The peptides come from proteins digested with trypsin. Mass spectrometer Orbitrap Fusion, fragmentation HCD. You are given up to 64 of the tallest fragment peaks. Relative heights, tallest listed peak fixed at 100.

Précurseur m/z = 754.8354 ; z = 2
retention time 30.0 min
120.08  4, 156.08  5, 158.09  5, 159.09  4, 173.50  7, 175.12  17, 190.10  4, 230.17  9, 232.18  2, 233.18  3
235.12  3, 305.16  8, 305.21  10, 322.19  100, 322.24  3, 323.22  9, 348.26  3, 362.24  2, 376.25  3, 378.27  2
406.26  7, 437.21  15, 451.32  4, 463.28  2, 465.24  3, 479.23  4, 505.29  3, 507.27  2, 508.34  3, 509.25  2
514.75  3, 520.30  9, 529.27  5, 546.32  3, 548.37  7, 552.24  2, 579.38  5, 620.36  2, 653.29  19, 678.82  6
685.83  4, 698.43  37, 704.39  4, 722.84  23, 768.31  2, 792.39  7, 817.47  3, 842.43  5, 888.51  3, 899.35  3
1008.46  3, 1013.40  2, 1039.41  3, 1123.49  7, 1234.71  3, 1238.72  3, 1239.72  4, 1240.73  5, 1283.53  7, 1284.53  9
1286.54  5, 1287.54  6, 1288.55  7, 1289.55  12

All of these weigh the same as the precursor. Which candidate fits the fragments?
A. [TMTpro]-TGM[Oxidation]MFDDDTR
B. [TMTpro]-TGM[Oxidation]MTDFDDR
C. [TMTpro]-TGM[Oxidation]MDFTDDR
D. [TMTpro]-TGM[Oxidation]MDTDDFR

The peptide is [TMTpro]-TGM[Oxidation]MDTDDFR (D). Count the b and y ions that match: 5 for A, 6 for B, 6 for C and 9 for D.

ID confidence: 0.95
Fragment assignments:
immonium F 120.08
y1-17 158.09
y1 175.12
y2-17 305.16
intact tag 305.21
y2 322.19
a1 378.27
b1 406.26
y3 437.21
b2 463.28
b3-64 546.32
y4 552.24
y5 653.29
precursor-64(2+) 722.84
y6 768.31
b5-64 792.39
y7 899.35
b7-64 1008.46
y9-64 1039.41
b8-64 1123.49